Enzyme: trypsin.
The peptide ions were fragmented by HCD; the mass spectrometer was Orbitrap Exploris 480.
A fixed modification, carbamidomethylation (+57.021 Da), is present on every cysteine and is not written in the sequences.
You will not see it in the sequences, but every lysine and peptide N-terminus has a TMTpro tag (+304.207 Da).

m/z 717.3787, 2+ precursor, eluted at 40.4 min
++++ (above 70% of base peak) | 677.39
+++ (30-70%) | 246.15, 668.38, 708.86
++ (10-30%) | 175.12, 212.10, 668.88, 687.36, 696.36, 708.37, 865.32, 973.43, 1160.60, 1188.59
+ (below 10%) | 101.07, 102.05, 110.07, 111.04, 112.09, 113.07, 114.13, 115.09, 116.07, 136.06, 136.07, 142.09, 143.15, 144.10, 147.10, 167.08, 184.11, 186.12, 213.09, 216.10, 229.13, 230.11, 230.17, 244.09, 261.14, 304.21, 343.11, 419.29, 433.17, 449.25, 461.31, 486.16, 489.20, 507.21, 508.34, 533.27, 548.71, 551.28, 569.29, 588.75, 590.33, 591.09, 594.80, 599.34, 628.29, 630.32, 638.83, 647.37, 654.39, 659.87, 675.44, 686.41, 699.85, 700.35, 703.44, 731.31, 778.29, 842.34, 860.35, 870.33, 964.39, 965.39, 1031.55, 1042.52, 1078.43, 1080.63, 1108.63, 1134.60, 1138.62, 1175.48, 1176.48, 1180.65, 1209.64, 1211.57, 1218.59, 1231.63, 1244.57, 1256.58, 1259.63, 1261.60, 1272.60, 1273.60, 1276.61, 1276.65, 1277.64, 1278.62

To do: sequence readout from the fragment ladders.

The precursor m/z of 717.3787 at charge 2+ translates to a neutral mass of 1432.743 Da.

y series (read from the C-terminus; start 19.018, water plus a proton):
y1 175.12: +156.10 = R
y2 246.15: +71.03 = A
y 731.31: +485.16 = an unresolved gap
y 860.35: +129.04 = E
y 973.43: +113.08 = L/I
The last y ion falls 460.32 short of MH+, which corresponds to R with the terminal +304.21

Reading from the N-terminal end, the b series starts at a proton (1.007):
b1 461.31: +460.30 = R with the terminal +304.21
b3 703.44: +242.13 = a mass that would fit E + L/I
b 1188.59: +485.15 = an unresolved gap
b 1259.63: +71.04 = A
End of the b ladder to MH+ - H2O: 156.11 = R

Sequence with mass gaps: RLE[gap 485.15]AR. L = Leu or Ile.

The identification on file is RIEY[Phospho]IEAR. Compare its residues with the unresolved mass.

Y[Phospho]IE weighs 485.156, for the gap of 485.15.
Whole peptide: calculated 1432.740 Da, measured 1432.743.

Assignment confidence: confident, 99%
Fragment ions: 102.05 -> imm E, 112.09 -> imm R-NH3, 136.07 -> imm Y, 175.12 -> y1+, 229.13 -> y2-NH3+, 246.15 -> y2+, 461.31 -> b1+, 486.16 -> internal-IEY[Phospho], 594.80 -> b6++, 630.32 -> b7++, 668.38 -> parent-H3PO4++, 675.44 -> a3+, 686.41 -> b3-NH3+, 703.44 -> b3+, 708.37 -> parent-H2O++, 708.86 -> parent-NH3++, 731.31 -> y5+, 842.34 -> y6-H2O+, 860.35 -> y6+, 973.43 -> y7+, 1042.52 -> b5-NH3+, 1160.60 -> a6+, 1188.59 -> b6+, 1231.63 -> a7+, 1259.63 -> b7+